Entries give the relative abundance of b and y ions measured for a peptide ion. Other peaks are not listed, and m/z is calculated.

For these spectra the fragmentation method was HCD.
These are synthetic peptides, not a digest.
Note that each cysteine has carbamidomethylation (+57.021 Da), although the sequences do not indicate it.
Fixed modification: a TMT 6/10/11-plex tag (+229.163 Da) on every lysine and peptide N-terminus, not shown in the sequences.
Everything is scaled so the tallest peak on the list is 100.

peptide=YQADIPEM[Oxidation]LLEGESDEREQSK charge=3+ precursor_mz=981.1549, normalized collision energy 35
376.276 = 31 y1
393.234 = 22 b1
438.759 = 11 y5²⁺
463.308 = 11 y2
503.280 = 40 y6²⁺
521.292 = 17 b2
560.793 = 3 y7²⁺
591.366 = 8 y3
592.329 = 9 b3
604.309 = 8 y8²⁺
697.341 = 13 y10²⁺
707.356 = 100 b4
720.409 = 7 y4
761.863 = 2 y11²⁺
818.405 = 4 y12²⁺
820.440 = 58 b5
874.947 = 2 y13²⁺
876.510 = 5 y5
917.493 = 9 b6
948.465 = 2 y14²⁺
1005.553 = 9 y6
1046.536 = 8 b7
1061.512 = 4 y16²⁺
1120.580 = 2 y7
1193.571 = 3 b8
1207.612 = 5 y8
1393.676 = 11 y10
1522.718 = 4 y11
1635.802 = 3 y12

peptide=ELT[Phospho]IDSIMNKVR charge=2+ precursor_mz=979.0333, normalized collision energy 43
175.119 = 27 y1
274.187 = 3 y2
359.213 = 100 b1
472.297 = 30 b2
538.826 = 15 y7²⁺
631.445 = 6 y3
745.488 = 6 y4
876.529 = 10 y5
989.613 = 5 y6
1076.645 = 47 y7
1191.672 = 12 y8
1304.756 = 7 y9

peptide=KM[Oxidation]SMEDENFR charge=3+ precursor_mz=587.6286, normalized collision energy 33
175.119 = 67 y1
294.218 = 22 b1²⁺
436.230 = 33 y3
541.293 = 22 b5²⁺
565.273 = 100 y4
598.806 = 78 b6²⁺
663.328 = 33 b7²⁺
680.300 = 22 y5
720.349 = 33 b8²⁺
793.883 = 11 b9²⁺
809.342 = 11 y6
940.383 = 22 y7

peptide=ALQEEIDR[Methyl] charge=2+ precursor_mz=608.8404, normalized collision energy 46
189.135 = 100 y1
301.207 = 45 b1
304.162 = 7 y2
414.291 = 27 b2
417.246 = 11 y3
542.350 = 23 b3
546.288 = 7 y4
671.393 = 20 b4
675.331 = 4 y5
800.435 = 12 b5
803.389 = 2 y6
916.473 = 3 y7
1028.546 = 1 b7

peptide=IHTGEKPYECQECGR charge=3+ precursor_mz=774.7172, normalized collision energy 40
175.119 = 60 y1
232.140 = 12 y2
343.254 = 77 b1
392.171 = 34 y3
480.313 = 41 b2
521.214 = 10 y4
562.845 = 32 b6²⁺
581.361 = 11 b3
638.382 = 7 b4
649.272 = 9 y5
757.424 = 12 b9²⁺
767.425 = 23 b5
778.363 = 19 y10²⁺
809.303 = 32 y6
837.440 = 12 b10²⁺
871.395 = 14 y12²⁺
901.469 = 9 b11²⁺
921.919 = 24 y13²⁺
938.345 = 19 y7
990.449 = 25 y14²⁺
1074.516 = 10 b14²⁺
1101.409 = 11 y8
1198.462 = 100 y9

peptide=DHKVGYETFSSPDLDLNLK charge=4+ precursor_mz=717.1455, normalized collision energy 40
241.632 = 1 b2²⁺
332.539 = 3 b5³⁺
345.197 = 23 b1
376.276 = 100 y1
386.894 = 2 b6³⁺
420.261 = 18 b3²⁺
429.908 = 7 b7³⁺
463.591 = 7 b8³⁺
469.795 = 18 b4²⁺
482.256 = 6 b2
489.360 = 56 y2
498.306 = 17 b5²⁺
579.837 = 22 b6²⁺
603.403 = 67 y3
622.358 = 2 y9²⁺
644.359 = 60 b7²⁺
694.882 = 46 b8²⁺
768.417 = 30 b9²⁺
789.932 = 3 y12²⁺
811.933 = 25 b10²⁺
831.514 = 14 y5
839.514 = 7 b3
855.449 = 15 b11²⁺
938.582 = 4 b4
961.488 = 25 b13²⁺
995.604 = 2 b5
1059.625 = 3 y7
1075.544 = 10 b15²⁺
1156.677 = 2 y8
1158.667 = 3 b6
1287.710 = 3 b7
1535.826 = 2 b9

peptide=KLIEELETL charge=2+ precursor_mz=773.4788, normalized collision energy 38
132.102 = 5 y1
233.150 = 13 y2
471.823 = 28 b4²⁺
536.344 = 100 b5²⁺
587.428 = 7 b1
592.886 = 44 b6²⁺
657.408 = 53 b7²⁺
700.512 = 5 b2
707.932 = 10 b8²⁺
813.596 = 3 b3
942.639 = 4 b4
1071.681 = 8 b5
1184.766 = 3 b6
1313.808 = 3 b7

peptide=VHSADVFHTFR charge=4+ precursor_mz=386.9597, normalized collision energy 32
175.119 = 28 y1
233.652 = 30 b2²⁺
277.168 = 16 b3²⁺
280.651 = 19 y4²⁺
312.687 = 8 b4²⁺
322.187 = 18 y2
329.239 = 60 b1
354.185 = 9 y5²⁺
370.200 = 100 b5²⁺
403.719 = 5 y6²⁺
406.200 = 2 y10³⁺
419.735 = 9 b6²⁺
423.235 = 67 y3
461.233 = 7 y7²⁺
466.298 = 19 b2
493.269 = 1 b7²⁺
496.751 = 5 y8²⁺
540.267 = 3 y9²⁺
553.330 = 3 b3
560.294 = 35 y4
624.367 = 2 b4
707.362 = 23 y5
739.394 = 22 b5
806.431 = 5 y6
838.462 = 7 b6
921.458 = 7 y7

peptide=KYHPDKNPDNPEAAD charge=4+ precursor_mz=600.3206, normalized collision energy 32
134.045 = 8 y1
205.082 = 12 y2
276.119 = 2 y3
375.749 = 1 b2²⁺
444.279 = 18 b3²⁺
486.301 = 2 b6³⁺
502.214 = 3 y5
524.315 = 12 b7³⁺
550.319 = 4 b5²⁺
556.666 = 1 b8³⁺
595.008 = 31 b9³⁺
633.023 = 100 b10³⁺
665.374 = 3 b11³⁺
708.388 = 66 b12³⁺
732.067 = 50 b13³⁺
755.746 = 5 b14³⁺
785.969 = 2 b7²⁺
887.550 = 2 b3
892.009 = 2 b9²⁺
949.030 = 2 b10²⁺